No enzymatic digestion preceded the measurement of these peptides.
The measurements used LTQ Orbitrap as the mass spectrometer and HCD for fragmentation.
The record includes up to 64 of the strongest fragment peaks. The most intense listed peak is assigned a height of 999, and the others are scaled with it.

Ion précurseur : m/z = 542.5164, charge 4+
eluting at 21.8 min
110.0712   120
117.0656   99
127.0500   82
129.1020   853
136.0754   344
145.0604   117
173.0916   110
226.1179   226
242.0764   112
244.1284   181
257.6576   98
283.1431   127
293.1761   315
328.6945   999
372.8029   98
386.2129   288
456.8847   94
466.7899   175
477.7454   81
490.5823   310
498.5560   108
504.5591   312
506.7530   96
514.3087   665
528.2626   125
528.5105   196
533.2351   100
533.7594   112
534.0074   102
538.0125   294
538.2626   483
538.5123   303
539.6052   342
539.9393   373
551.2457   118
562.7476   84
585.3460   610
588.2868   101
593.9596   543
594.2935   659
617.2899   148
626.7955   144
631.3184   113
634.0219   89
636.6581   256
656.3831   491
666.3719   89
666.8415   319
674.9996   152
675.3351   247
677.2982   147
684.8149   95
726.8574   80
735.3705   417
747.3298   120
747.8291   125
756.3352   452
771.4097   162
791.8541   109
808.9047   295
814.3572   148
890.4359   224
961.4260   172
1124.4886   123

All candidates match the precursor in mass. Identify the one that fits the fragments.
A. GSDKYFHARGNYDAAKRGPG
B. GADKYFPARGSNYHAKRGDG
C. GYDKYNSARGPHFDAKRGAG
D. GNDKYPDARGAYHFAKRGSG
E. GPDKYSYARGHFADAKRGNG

A, that is, GSDKYFHARGNYDAAKRGPG.

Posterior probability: 0.99
Ions assigned:
* 328.6945 = y7^2+
* 514.3087 = y5
* 594.2935 = y16^3+ 13C
* 585.3460 = y6
* 593.9596 = y16^3+
* 656.3831 = y7
* 538.2626 = parent-NH3^4+
* 756.3352 = b13^2+
* 735.3705 = y14^2+
* 539.9393 = y15^3+ 13C
* 136.0754 = immonium Y
* 539.6052 = y15^3+
* 666.8415 = y13^2+
* 293.1761 = y6^2+
* 504.5591 = b13^3+
* 490.5823 = y14^3+
* 538.5123 = parent-NH3^4+ 13C
* 808.9047 = y15^2+
* 538.0125 = parent-H2O^4+
* 386.2129 = y4
* 636.6581 = y17^3+
* 675.3351 = y18^3+ 13C
* 890.4359 = y16^2+
* 528.5105 = y19^4+ 13C
* 244.1284 = int. DK
* 771.4097 = y8
* 674.9996 = y18^3+
* 617.2899 = b11^2+
* 528.2626 = y19^4+
* 747.8291 = b13-NH3^2+
* 747.3298 = b13-H2O^2+
* 110.0712 = immonium H
* 551.2457 = b5
* 145.0604 = b2
* 631.3184 = y12^2+
* 242.0764 = b3-H2O
* 173.0916 = y2
* 791.8541 = b14^2+
* 533.2351 = b5-H2O
* 117.0656 = a2
* 257.6576 = y5^2+
* 127.0500 = b2-H2O
* 477.7454 = y17^4+
* 726.8574 = y14-NH3^2+